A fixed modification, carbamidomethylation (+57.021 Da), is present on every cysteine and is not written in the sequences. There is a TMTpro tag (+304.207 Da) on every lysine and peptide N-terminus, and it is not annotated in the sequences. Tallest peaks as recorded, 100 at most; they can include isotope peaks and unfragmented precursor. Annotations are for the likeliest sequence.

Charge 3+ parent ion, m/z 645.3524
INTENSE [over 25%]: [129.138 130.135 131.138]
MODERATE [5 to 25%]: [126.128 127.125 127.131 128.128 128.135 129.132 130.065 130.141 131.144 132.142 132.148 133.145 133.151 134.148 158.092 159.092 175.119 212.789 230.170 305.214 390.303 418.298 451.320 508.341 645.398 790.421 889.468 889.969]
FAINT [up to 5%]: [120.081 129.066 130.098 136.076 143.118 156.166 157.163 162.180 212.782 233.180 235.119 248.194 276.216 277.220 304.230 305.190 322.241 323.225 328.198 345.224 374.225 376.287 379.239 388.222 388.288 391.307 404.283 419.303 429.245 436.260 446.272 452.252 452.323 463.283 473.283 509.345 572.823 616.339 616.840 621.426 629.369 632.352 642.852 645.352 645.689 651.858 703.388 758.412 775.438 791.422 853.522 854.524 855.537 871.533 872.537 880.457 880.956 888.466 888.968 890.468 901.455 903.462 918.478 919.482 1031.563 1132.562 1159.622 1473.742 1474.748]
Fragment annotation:
126.128 reporter
127.125 reporter
127.131 reporter
128.128 reporter
128.135 reporter
129.132 reporter
129.138 reporter
130.135 reporter
130.141 reporter
131.138 reporter
131.144 reporter
132.142 reporter
132.148 reporter
133.145 reporter
133.151 reporter
134.148 reporter
158.092 y1-NH3+
159.092 imm W
175.119 y1+
305.214 cleaved tag
328.198 y3-NH3+
345.224 y3+
388.222 b4++
429.245 y4-NH3+
446.272 y4+
452.252 b5++
572.823 b7++
616.339 b8++
616.840 b8++ isotope
629.369 b3-NH3+
632.352 y5+
642.852 b9-H2O++
645.352 parent+++
645.689 parent+++ isotope
651.858 b9++
703.388 y6+
758.412 b4-NH3+
775.438 b4+
790.421 y7+
791.422 y7+ isotope
901.455 y8-NH3+
918.478 y8+
919.482 y8+ isotope
1031.563 y9+
1159.622 y10+
1473.742 y13+
1474.748 y13+ isotope
Likeliest peptide: RGQEQLQSAWTGLR - 0.99
Modifications: only the fixed ones | Molecular formula: C77[13C]7H137N25[15N]2O25 | Calculated monoisotopic mass: 1933.0454 Da | Precursor mass error: -5.2 ppm | Backbone bonds with an ion: 10 of 13 | Order taken from the database: G2-E4, G12-L13

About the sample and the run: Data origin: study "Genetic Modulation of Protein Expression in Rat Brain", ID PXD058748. The sample was sourced from Rattus norvegicus. Recorded for this sample: material: whole brain. Peptides were produced with trypsin as the protease. The instrument in this experiment was Orbitrap Fusion; ions were fragmented by HCD.